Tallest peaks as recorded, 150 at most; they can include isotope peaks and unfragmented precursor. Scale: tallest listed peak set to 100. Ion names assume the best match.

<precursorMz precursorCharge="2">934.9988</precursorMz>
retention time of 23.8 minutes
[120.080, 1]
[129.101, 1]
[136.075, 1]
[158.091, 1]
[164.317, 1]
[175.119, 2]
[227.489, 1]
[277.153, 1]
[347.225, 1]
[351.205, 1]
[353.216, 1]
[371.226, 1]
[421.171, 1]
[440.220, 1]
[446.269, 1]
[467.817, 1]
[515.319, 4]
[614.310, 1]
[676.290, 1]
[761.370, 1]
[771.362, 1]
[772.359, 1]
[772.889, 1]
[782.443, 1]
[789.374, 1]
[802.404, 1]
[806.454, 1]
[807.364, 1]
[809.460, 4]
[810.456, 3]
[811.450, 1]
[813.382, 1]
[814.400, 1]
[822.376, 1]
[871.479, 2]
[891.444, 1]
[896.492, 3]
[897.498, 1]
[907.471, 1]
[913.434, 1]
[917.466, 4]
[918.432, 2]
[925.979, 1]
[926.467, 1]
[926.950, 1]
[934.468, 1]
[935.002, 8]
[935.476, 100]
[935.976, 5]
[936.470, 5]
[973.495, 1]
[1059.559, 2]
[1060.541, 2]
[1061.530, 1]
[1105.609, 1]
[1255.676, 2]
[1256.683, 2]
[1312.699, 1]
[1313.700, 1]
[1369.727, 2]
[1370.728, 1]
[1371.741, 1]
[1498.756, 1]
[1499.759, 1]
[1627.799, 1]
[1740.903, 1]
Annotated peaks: 175.119: y1 +R, 809.460: y8, 896.492: y9 +S, 1059.559: y10 +Y, 1255.676: y12 +PV, 1312.699: y13 +G, 1369.727: y14 +G, 1498.756: y15 +E, 1627.799: y16 +E, 814.400: y16 2+, 1740.903: y17 +L, 371.226: b3 +KLE, 614.310: b6 +EGG, 973.495: b9 +PVY, 1060.541: b10 +S, 158.091: y1-NH3, 353.216: b3-H2O, 925.979: precursor-H2O 2+, 926.467: precursor-NH3 2+, 136.075: immonium Y, 810.456: y8 13C, 897.498: y9 13C, 1256.683: y12 13C, 1313.700: y13 13C, 1370.728: y14 13C, 1371.741: y14 13C2, 1499.759: y15 13C
First choice: KLEEGGPVYSPPAQAAVR
Probability: 0.99
Formula: C83H133N23O26
Calculated monoisotopic mass: 1867.9792 Da
Error: +2.1 ppm
Share of listed intensity explained: 19%
Bonds covered: 10 of 17
Source protein: Mitochondrial proton/calcium exchanger protein (LETM1, Q0VCA3)
Position in protein: 119-136
Order not fixed by the main ion series: P7-V8, P11-V17

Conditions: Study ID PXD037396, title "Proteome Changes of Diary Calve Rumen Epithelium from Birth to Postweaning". Sample origin: Bos taurus. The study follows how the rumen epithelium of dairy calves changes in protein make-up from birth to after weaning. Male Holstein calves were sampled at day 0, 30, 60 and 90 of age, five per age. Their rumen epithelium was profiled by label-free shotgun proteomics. Recorded for this sample: strain: Holstein; material: rumen epithelium. Enzyme used for proteolysis: trypsin. Instrument: Q Exactive HF; fragmentation: HCD.